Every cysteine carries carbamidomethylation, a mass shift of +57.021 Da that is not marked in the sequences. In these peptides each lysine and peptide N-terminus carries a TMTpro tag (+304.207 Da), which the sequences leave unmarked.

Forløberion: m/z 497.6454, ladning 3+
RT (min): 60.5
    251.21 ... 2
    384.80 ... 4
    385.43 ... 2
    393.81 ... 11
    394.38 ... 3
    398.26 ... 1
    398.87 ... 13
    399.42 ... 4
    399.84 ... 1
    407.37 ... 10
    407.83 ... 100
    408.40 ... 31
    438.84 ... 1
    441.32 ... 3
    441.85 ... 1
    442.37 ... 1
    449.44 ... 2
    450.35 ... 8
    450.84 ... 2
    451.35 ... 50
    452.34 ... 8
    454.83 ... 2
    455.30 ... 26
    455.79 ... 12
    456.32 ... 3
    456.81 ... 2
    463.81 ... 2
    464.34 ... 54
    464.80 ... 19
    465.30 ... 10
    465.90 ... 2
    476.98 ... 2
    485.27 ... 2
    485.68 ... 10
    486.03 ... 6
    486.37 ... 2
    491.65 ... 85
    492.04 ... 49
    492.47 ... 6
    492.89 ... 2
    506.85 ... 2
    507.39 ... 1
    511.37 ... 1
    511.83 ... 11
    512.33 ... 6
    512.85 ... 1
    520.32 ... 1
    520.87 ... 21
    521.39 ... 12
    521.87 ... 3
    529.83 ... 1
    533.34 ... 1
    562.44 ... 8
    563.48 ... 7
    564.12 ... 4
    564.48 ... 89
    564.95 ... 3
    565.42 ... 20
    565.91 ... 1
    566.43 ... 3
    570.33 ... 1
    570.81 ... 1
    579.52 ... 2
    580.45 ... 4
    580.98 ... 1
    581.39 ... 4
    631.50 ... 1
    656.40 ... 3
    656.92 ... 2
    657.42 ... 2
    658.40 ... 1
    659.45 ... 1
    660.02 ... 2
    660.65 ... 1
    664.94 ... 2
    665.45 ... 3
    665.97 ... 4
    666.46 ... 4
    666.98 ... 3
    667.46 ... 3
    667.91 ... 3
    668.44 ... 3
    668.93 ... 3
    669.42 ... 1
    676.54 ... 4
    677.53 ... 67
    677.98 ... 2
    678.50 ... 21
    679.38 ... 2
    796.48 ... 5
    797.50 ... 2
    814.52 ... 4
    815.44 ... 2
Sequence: REHSLIK [0.55]
Measured neutral mass: 1489.914 Da
Explained peaks: b4-H2O++ 398.87, b4++ 407.83, y1 451.35, y1 isotope 452.34, b5-H2O++ 455.30, b5++ 464.34, precursor-H2O+++ 491.65, b6-H2O++ 511.83, b6++ 520.87, a2 562.44, y2 564.48, y3 677.53, b4 814.52, b4 isotope 815.44

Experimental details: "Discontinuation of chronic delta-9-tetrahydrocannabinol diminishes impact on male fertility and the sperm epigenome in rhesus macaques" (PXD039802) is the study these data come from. Organism(s): Macaca mulatta. Sample details: run type: fraction series; material: seminal fluid; mixed conditions: pre-THC, moderate THC, heavy THC and post-discontinuation samples plus pooled reference. The digesting enzyme was trypsin. Measurements were performed with Orbitrap Fusion as the instrument. MS2 resolution: low (0.5 m/z tolerance).